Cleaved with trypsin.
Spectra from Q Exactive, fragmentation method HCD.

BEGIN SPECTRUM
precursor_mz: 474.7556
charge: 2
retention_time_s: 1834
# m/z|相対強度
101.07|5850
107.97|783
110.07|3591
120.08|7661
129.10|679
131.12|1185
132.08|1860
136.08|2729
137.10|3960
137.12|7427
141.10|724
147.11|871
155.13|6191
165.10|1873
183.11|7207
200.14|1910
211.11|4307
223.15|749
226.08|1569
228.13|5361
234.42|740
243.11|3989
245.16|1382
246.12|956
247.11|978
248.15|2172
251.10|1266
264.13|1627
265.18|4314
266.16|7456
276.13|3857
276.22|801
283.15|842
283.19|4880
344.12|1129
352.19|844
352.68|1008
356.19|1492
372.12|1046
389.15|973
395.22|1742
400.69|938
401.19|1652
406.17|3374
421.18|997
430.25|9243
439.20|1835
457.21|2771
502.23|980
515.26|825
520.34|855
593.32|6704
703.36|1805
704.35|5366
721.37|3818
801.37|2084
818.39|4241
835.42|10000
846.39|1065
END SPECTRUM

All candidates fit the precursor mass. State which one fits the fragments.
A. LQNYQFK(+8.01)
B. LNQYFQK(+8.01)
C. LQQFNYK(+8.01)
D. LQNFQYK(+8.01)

B = LNQYFQK(+8.01). Looking at matched b and y ions, we get 5 for A, 8 for B, 2 for C and 4 for D.

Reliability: 99%
Peak identities: 101.07 = imm. Q | 120.08 = imm. F | 136.08 = imm. Y | 137.12 = y1-H2O | 155.13 = y1 | 200.14 = a2 | 211.11 = b2-NH3 | 228.13 = b2 | 243.11 = internal-NQ | 265.18 = y2-H2O | 266.16 = y2-NH3 | 276.13 = internal-FQ | 283.19 = y2 | 352.68 = y5-NH3^2 | 356.19 = b3 | 406.17 = internal-NQY | 430.25 = y3 | 439.20 = internal-QYF | 502.23 = b4-NH3 | 593.32 = y4 | 704.35 = y5-NH3 | 721.37 = y5 | 818.39 = y6-NH3 | 835.42 = y6